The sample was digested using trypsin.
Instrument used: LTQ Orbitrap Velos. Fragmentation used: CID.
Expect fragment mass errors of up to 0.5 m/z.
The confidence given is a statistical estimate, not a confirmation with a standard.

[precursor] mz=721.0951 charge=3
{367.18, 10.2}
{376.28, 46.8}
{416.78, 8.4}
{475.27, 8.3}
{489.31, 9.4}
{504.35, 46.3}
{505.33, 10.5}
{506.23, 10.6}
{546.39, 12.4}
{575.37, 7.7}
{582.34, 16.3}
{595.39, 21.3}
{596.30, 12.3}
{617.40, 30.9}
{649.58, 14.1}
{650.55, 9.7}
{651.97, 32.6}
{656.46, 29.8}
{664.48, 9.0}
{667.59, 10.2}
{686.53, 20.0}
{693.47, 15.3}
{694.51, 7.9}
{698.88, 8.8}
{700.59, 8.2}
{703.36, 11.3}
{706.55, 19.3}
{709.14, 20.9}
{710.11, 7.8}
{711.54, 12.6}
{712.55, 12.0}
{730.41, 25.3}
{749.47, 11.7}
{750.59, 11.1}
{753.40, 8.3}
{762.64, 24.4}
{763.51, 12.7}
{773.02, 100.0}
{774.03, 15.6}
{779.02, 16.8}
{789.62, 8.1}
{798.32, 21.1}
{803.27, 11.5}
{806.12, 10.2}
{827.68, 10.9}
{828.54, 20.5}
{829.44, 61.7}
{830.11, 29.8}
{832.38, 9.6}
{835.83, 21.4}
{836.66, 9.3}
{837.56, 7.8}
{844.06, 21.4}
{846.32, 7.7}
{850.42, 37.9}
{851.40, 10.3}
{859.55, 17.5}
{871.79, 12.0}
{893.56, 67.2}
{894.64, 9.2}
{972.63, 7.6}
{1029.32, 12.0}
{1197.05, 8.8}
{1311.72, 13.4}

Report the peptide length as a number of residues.
Peptide length = 15 residues.

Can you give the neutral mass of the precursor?
The calculation (m/z − 1.00728) × 3 returns 2160.263 Da.

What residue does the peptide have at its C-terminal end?
The residue is lysine (K).

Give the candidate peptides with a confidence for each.
[+229.1629]-DPAHTVPELIELLQK[+229.1629], near certain

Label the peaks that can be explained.
376.28 y1+, 504.35 y2+, 505.33 y2+ isotope, 595.39 b9++, 617.40 y3+, 651.97 b10++, 656.46 y9++, 730.41 y4+, 773.02 b12++, 829.44 b13++, 850.42 b6+, 851.40 b6+ isotope, 859.55 y5+, 893.56 b14++, 972.63 y6+, 1311.72 y9+